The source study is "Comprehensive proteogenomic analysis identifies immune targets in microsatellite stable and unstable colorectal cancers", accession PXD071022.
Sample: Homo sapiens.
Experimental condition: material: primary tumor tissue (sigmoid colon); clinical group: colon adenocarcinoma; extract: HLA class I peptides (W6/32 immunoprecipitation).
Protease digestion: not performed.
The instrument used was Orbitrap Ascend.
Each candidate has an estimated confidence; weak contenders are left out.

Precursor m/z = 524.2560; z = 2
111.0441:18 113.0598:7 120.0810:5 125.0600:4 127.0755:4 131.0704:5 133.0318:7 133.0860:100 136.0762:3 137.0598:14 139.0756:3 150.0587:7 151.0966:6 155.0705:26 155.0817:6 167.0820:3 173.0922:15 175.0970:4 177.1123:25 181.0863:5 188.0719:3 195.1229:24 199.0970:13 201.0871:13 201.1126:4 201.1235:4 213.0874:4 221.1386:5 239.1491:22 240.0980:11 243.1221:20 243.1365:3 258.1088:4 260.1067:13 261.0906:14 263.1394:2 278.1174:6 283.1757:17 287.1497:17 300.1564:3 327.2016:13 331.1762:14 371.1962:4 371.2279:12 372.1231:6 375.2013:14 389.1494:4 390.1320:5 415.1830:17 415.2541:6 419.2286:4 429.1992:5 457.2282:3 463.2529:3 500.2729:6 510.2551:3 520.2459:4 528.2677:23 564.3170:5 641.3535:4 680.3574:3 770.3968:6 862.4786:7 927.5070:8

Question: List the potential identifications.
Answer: AEVDIIEQM - very strong, 99%

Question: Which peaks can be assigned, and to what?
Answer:
- y1, 150.0587
- a2, 173.0922
- b2, 201.0871
- y2-H2O, 260.1067
- y2-NH3, 261.0906
- y2, 278.1174
- b3, 300.1564
- y3-H2O, 389.1494
- y3-NH3, 390.1320
- b4, 415.1830
- a5, 500.2729
- b5-H2O, 510.2551
- y4, 520.2459
- b5, 528.2677
- b6, 641.3535
- b7, 770.3968

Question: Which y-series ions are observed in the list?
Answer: y1, y2 and y4.